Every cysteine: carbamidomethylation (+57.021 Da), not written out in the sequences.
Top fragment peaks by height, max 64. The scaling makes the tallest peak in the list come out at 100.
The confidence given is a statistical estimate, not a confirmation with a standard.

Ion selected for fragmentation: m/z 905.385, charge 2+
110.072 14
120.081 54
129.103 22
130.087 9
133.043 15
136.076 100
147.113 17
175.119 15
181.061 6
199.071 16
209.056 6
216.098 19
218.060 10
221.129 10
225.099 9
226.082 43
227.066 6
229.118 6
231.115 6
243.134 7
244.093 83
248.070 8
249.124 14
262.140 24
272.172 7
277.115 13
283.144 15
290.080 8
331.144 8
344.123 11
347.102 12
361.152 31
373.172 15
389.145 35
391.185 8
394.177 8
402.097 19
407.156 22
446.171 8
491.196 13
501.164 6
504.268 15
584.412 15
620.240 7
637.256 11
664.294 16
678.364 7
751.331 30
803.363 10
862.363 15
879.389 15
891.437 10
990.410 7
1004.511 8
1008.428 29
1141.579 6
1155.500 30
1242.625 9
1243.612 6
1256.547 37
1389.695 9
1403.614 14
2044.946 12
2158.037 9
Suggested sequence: ENYFTFEQSCLEDK
Confidence in the match: very high
Alternatives: n/a
Intensity explained: 70%
Cleavages seen: 12 of 13
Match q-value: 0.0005
Precursor neutral mass: 1808.755 Da
Ions assigned: 120.081 (imm(F)), 129.103 (y1-H2O+), 130.087 (y1-NH3+), 133.043 (imm(C(cam))), 136.076 (imm(Y)), 147.113 (y1+), 216.098 (a2+), 221.129 (internal-FT-CO), 226.082 (b2-H2O+), 227.066 (b2-NH3+), 231.115 (internal-FT-H2O), 243.134 (internal-LE), 244.093 (b2+), 248.070 (internal-SC), 249.124 (internal-FT), 262.140 (y2+), 361.152 (internal-SCL), 373.172 (y3-H2O+), 389.145 (b3-H2O+), 391.185 (y3+), 407.156 (b3+), 504.268 (y4+), 637.256 (b5-H2O+), 664.294 (y5+), 751.331 (y6+), 862.363 (y7-NH3+), 879.389 (y7+), 1008.428 (y8+), 1155.500 (y9+), 1256.547 (y10+), 1403.614 (y11+)

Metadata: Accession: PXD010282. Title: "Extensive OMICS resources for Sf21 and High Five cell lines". The study covers Spodoptera frugiperda and Trichoplusia ni. Sample details: strain: Sf21; material: cells; extract: tryptic peptides, high pH reversed-phase prefractionated; method: MaxQuant Andromeda peak list, HCD FTMS. Protease: trypsin. Fragments with a clear isotope pattern were recalculated as singly charged ions.